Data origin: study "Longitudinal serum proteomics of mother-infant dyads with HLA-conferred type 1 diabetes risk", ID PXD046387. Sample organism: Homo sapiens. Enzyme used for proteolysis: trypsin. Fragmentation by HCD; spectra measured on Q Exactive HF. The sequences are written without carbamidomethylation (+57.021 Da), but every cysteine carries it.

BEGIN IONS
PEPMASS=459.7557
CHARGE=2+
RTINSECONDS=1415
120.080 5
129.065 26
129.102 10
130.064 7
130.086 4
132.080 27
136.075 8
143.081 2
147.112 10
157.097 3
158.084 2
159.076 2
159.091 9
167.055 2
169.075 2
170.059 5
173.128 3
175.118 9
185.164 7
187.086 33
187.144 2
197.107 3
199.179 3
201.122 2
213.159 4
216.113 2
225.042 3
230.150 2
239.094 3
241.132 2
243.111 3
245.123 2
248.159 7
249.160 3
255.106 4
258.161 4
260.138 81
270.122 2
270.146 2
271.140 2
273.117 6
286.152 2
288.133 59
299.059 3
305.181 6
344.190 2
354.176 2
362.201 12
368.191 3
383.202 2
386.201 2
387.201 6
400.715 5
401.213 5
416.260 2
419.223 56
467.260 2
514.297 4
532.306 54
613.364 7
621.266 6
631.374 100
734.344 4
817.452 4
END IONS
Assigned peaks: 147.112 (y1 +K); 631.374 (y6); 288.133 (b2 +WT); 401.213 (b3 +L); 514.297 (b4 +L); 129.102 (y1-H2O); 130.086 (y1-NH3); 387.201 (y4-H2O); 613.364 (y6-H2O); 270.122 (b2-H2O); 383.202 (b3-H2O); 260.138 (a2); 159.091 (imm. W)
Possible peptides:
  WTLLNGSK (85%)
Mods: none | Molecular formula: C42H67N11O12 | Theoretical neutral mass: 917.4971 Da | Mass error: -0.2 ppm | Bond coverage: 4 of 7 | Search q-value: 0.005 | Source protein: Selenoprotein P (SELENOP, P49908) | Residues: 124-131 | Observed mass: 917.497 Da | Termini: one end was not made by the enzyme | Order not fixed by the main ion series: W1-T2, N5-S7